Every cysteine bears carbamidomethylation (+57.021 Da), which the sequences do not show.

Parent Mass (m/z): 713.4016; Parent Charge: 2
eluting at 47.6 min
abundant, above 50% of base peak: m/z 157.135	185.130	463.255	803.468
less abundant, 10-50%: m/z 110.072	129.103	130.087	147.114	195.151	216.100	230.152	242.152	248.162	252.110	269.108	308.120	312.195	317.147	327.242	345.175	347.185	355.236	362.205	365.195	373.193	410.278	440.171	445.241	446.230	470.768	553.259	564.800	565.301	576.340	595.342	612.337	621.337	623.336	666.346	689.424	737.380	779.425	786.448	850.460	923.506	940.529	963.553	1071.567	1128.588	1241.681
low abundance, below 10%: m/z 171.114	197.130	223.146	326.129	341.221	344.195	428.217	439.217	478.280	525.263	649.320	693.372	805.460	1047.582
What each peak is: 147.114 [y1] | 248.162 [y2] | 362.205 [y3] | 463.255 [y4] | 576.340 [y5] | 689.424 [y6] | 803.468 [y7] | 940.529 [y8] | 470.768 [y8++] | 1071.567 [y9] | 1128.588 [y10] | 564.800 [y10++] | 1241.681 [y11] | 621.337 [y11++] | 185.130 [b2] | 355.236 [b4] | 623.336 [b6] | 737.380 [b7] | 850.460 [b8] | 963.553 [b9] | 129.103 [y1-H2O] | 130.087 [y1-NH3] | 230.152 [y2-H2O] | 344.195 [y3-H2O] | 345.175 [y3-NH3] | 445.241 [y4-H2O] | 446.230 [y4-NH3] | 786.448 [y7-NH3] | 923.506 [y8-NH3] | 612.337 [y11-H2O++] | 1047.582 [b10-NH3] | 157.135 [a2] | 327.242 [a4] | 595.342 [a6] | 171.114 [int(LG)] | 216.100 [int(TN)] | 252.110 [int(HN)] | 269.108 [int(MH)] | 317.147 [int(TNT)] | 326.129 [int(GMH)] | 341.221 [int(NLI)] | 365.195 [int(HNL)] | 439.217 [int(LGMH)] | 440.171 [int(GMHN)] | 478.280 [int(HNLI)] | 110.072 [H immonium] | 565.301 [y10++ M+1]
Interpretation: AILGMHNLITNTK (99%)
Modified residues: none
Error: +5.4 ppm
Intensity explained: 83%
Taxon: Homo sapiens
Residues the ladder does not order: A1-I2

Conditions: The sample is from Homo sapiens. The fragments were produced by HCD.